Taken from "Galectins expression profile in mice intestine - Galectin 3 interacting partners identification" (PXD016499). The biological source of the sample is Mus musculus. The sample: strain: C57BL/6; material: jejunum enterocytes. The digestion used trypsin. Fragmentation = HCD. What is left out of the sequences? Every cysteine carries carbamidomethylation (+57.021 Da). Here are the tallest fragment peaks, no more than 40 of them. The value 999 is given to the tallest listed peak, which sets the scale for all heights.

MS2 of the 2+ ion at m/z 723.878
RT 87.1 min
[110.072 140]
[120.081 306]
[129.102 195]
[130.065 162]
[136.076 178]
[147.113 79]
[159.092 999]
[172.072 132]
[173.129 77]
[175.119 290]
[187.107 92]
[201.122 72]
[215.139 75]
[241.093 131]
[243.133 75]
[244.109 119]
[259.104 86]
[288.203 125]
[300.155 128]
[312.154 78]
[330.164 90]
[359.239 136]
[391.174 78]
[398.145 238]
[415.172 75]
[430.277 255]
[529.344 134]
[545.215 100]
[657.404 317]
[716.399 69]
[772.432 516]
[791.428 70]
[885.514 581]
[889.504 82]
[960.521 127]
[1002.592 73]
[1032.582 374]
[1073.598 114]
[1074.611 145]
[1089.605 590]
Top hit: GNWGFLDQVAALR
Chance of being right: 0.99
Elemental formula: C66H99N19O18
Share of listed intensity explained: 70%
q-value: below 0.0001
Observed mass: 1445.741 Da
Residues whose order the peaks leave open: G1-N2
Annotation:
120.081,F immonium
159.092,W immonium
172.072,b2
175.119,y1
244.109,int(WG)
288.203,y2
359.239,y3
391.174,int(WGF)
398.145,b4-NH3
415.172,b4
430.277,y4
529.344,y5
545.215,b5-NH3
657.404,y6
772.432,y7
885.514,y8
1032.582,y9
1089.605,y10